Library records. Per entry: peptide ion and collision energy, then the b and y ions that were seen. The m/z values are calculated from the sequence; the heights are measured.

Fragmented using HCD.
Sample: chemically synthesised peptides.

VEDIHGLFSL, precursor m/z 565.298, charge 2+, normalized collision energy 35
1030.520 = 16 = y9
998.494 = 10 = b9
911.462 = 34 = b8
901.478 = 22 = y8
786.451 = 7 = y7
764.394 = 76 = b7
673.367 = 18 = y6
651.310 = 78 = b6
594.288 = 24 = b5
499.751 = 2 = b9++
457.229 = 4 = b4
456.235 = 2 = b8++
344.145 = 21 = b3
326.158 = 8 = b6++
229.118 = 31 = b2
219.134 = 100 = y2
132.102 = 76 = y1
110.071 = 27 = H immonium

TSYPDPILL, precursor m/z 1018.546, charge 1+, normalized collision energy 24
917.498 = 1 = y8
887.451 = 37 = b8
830.466 = 26 = y7
774.367 = 42 = b7
667.403 = 100 = y6
661.283 = 2 = b6
570.350 = 1 = y5
564.230 = 8 = b5
455.323 = 43 = y4
449.203 = 2 = b4
352.150 = 3 = b3
245.186 = 1 = y2

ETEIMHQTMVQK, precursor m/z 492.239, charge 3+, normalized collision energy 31
1002.486 = 7 = y8
970.430 = 6 = b8
871.445 = 23 = y7
734.387 = 42 = y6
673.334 = 9 = y11++
622.810 = 36 = y10++
606.328 = 25 = y5
558.289 = 49 = y9++
505.280 = 14 = y4
501.747 = 100 = y8++
436.226 = 82 = y7++
374.240 = 18 = y3
275.171 = 16 = y2
231.098 = 7 = b2
147.113 = 24 = y1

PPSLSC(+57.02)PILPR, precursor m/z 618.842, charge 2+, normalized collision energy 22
1139.624 = 15 = y10
1042.571 = 15 = y9
965.512 = 12 = b9
955.539 = 7 = y8
852.428 = 2 = b8
842.455 = 18 = y7
755.423 = 9 = y6
642.292 = 7 = b6
595.393 = 18 = y5
570.316 = 100 = y10++
521.789 = 5 = y9++
482.261 = 7 = b5
395.229 = 8 = b4
385.256 = 2 = y3
282.145 = 3 = b3
272.172 = 14 = y2
195.113 = 2 = b2
175.119 = 5 = y1

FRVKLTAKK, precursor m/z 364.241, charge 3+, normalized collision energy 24
816.509 = 20 = b7
644.424 = 20 = b5
560.377 = 30 = y5
531.340 = 90 = b4
472.806 = 100 = b8++
447.293 = 100 = y4
403.245 = 20 = b3
346.245 = 30 = y3
322.716 = 80 = b5++
304.177 = 20 = b2
280.692 = 30 = y5++
266.174 = 20 = b4++
224.150 = 20 = y4++
147.113 = 30 = y1

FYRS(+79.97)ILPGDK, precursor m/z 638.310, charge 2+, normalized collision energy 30
1129.508 = 10 = b9
1014.481 = 4 = b8
860.407 = 57 = b6
564.776 = 3 = y9++
529.298 = 7 = y5
467.240 = 5 = b3
416.214 = 100 = y4
319.161 = 7 = y3
262.140 = 9 = y2
147.113 = 24 = y1

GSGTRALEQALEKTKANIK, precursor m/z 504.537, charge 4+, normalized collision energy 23
772.395 = 4 = b8
686.893 = 10 = y12++
653.372 = 4 = y18+++
643.352 = 4 = b7
624.362 = 100 = y17+++
622.372 = 19 = y11++
605.355 = 8 = y16+++
571.672 = 3 = y15+++
558.343 = 26 = y10++
530.268 = 2 = b6
522.824 = 16 = y9++
495.959 = 2 = y13+++
486.249 = 16 = b10++
466.282 = 3 = y8++
458.265 = 4 = y12+++
450.730 = 7 = b9++
415.250 = 5 = y11+++
401.761 = 2 = y7++
386.701 = 7 = b8++
372.564 = 1 = y10+++
322.180 = 3 = b7++
260.197 = 1 = y2
147.113 = 3 = y1
145.061 = 16 = b2

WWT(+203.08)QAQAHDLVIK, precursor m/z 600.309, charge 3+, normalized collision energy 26
1122.627 = 40 = y10
994.568 = 64 = y9
923.531 = 58 = y8
795.472 = 48 = y7
587.376 = 20 = y5
561.817 = 19 = y10++
497.788 = 7 = y9++
472.349 = 34 = y4
373.166 = 100 = b2
359.265 = 28 = y3
260.197 = 73 = y2
147.113 = 58 = y1